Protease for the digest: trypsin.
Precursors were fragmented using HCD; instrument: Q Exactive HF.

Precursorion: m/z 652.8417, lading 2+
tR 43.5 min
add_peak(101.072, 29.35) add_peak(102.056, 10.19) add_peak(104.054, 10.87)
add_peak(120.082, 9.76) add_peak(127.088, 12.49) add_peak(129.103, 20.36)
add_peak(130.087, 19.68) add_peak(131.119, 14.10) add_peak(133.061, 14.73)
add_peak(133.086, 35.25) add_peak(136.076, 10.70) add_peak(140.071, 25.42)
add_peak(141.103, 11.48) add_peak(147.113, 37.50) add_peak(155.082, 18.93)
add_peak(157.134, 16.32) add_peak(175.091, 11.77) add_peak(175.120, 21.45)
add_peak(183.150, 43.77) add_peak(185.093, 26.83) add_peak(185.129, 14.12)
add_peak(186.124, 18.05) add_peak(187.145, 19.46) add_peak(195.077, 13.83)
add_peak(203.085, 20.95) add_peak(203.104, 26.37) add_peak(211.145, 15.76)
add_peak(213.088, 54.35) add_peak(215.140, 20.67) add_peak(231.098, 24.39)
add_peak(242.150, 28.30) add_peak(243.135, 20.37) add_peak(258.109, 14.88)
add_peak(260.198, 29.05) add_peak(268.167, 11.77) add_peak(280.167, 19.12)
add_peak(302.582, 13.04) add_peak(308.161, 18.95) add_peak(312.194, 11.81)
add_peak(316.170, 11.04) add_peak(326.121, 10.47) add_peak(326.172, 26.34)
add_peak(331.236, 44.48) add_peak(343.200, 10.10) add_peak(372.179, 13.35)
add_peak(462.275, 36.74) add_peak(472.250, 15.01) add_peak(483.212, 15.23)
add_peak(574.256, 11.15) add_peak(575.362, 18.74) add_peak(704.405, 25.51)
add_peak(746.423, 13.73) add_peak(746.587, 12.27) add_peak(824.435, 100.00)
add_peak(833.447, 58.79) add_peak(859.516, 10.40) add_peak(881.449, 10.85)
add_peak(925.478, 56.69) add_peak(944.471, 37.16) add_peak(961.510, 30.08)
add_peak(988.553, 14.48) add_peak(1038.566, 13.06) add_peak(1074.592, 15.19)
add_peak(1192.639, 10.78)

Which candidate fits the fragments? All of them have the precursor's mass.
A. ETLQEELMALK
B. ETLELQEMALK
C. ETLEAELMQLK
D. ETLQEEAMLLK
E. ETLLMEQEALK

A fits best.

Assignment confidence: 0.99
Annotated peaks:
833.447,y(7)
213.088,b(2)-18
331.236,y(3)
147.113,y(1)
462.275,y(4)
961.510,y(8)
101.072,imm(Q)
260.198,y(2)
203.104,a(2)
326.172,b(3)-18
704.405,y(6)
231.098,b(2)
129.103,y(1)-18
130.087,y(1)-17
575.362,y(5)
1074.592,y(9)
472.250,y(8)-18(2+)
372.179,internal EEL
316.170,internal LMA
104.054,imm(M)
102.056,a(1)
343.200,internal TLQ